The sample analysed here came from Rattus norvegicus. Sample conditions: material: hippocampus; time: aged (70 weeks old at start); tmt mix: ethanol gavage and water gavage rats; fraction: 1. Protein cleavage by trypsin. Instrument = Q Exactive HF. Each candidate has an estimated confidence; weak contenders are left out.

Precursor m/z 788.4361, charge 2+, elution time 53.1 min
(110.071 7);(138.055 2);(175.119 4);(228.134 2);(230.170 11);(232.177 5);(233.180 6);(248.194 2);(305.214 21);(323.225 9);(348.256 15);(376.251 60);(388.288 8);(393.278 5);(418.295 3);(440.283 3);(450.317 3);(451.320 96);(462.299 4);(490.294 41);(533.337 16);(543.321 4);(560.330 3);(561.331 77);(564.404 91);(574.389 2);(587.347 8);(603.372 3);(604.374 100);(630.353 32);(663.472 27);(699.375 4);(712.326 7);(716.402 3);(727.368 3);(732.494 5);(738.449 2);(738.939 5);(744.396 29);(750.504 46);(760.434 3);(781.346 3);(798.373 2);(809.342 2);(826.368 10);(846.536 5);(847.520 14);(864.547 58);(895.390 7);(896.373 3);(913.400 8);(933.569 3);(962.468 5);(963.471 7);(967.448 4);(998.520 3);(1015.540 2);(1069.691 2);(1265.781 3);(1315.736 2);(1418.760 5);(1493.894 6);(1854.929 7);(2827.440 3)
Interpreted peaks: 451.32 is y1 | 564.40 is y2 | 663.47 is y3 | 750.50 is y4 | 864.55 is y5 | 1015.54 is y6 | 376.25 is b1 | 490.29 is b2 | 561.33 is b3 | 712.33 is b4 | 826.37 is b5 | 913.40 is b6 | 732.49 is y4-H2O | 846.54 is y5-H2O | 847.52 is y5-NH3 | 998.52 is y6-NH3 | 543.32 is b3-H2O | 809.34 is b5-NH3 | 895.39 is b6-H2O | 896.37 is b6-NH3 | 348.26 is a1 | 462.30 is a2 | 533.34 is a3 | 798.37 is a5 | 305.21 is cleaved tag
First choice: [TMTpro]-ANAC[Trioxidation]NSVIK[TMTpro]
Confidence: good, 90%
Modifications: a TMTpro tag on the N-terminus, trioxidation on C4 and a TMTpro tag on K9
Precursor error: -0.4 ppm
Bonds covered: 8 of 8
Precursor neutral mass: 1574.858 Da
Order not shown by the fragments: none